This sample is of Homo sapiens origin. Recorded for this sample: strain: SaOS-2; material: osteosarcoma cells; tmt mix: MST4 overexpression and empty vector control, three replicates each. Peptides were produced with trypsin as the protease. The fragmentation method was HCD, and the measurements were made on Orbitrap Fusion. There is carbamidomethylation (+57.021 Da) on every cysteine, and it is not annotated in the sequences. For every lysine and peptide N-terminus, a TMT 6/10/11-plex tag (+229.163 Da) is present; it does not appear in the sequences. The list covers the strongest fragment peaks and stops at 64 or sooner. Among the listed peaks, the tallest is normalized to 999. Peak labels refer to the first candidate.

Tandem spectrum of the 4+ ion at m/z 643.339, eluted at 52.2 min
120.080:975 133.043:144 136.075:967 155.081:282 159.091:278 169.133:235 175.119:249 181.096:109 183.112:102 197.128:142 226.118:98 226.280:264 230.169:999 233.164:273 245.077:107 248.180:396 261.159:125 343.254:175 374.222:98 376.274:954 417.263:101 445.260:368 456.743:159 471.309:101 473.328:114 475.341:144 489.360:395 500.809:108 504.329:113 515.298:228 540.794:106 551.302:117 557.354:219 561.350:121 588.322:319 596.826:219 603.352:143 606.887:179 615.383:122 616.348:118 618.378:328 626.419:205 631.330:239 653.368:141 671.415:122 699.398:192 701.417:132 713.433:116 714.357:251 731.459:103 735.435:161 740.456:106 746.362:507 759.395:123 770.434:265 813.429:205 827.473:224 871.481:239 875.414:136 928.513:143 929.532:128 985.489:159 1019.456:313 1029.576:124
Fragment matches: y1 = 376.274, y2 = 489.360, y3 = 626.419, y4 = 740.456, y5 = 827.473, y7 = 1029.576, y7++ = 515.298, y8++ = 596.826, y9++ = 653.368, b2 = 374.222, b3 = 445.260, b4 = 631.330, b5 = 746.362, b6 = 875.414, b8 = 1019.456, y8-NH3++ = 588.322, a3 = 417.263, int(FI-CO) = 233.164, int(DE) = 245.077, int(FI) = 261.159, imm(F) = 120.080, imm(Y) = 136.075, imm(W) = 159.091, intact tag = 230.169
Peptide candidates: {"SGAWDESGVFIYTTSNHIK": "99%"}
Modifications: only the fixed ones
Elemental formula: C111[13C]8H178N26[15N]2O35
Bond coverage: 14 of 18
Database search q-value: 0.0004
Protein: Coatomer subunit alpha (COPA, P53621)
Residues: 532-550
Species: Homo sapiens
Measured neutral mass: 2569.327 Da
Order not shown by the fragments: S1-G2, S7-G8, V9-F10